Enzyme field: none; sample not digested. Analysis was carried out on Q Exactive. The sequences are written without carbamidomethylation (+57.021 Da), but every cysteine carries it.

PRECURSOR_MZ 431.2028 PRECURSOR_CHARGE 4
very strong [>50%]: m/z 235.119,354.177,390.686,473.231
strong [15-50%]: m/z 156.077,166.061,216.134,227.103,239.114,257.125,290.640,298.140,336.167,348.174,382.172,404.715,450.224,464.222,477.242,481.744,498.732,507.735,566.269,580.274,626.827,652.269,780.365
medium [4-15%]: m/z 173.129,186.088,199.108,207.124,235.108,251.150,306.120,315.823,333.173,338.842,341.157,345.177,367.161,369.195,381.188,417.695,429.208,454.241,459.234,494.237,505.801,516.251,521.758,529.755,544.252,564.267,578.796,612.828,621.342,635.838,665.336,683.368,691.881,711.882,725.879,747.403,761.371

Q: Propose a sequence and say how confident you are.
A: KGQDHVDFSQPEPHT
Confidence: very high

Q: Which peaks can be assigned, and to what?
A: 257.13 (y2); 354.18 (y3); 580.27 (y5); 290.64 (y5^2); 429.21 (b4); 566.27 (b5); 665.34 (b6); 333.17 (b6^2); 780.37 (b7); 390.69 (b7^2); 464.22 (b8^2); 507.74 (b9^2); 239.11 (y2-18); 336.17 (y3-18); 382.17 (b7-17^2); 498.73 (b9-18^2)

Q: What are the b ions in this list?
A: b4, b5, b6, b7, b8 and b9.

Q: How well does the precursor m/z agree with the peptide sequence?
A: Since the calculated m/z is 431.2024, the error works out to +0.9 ppm.

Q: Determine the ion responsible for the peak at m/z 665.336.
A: m/z 665.336 is labelled b6, which refers to the first 6 residues (KGQDHV), charge 1+.

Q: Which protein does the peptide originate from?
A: Semaphorin-7A (Sema7a, Q9QUR8, Mus musculus), residues 59 to 73.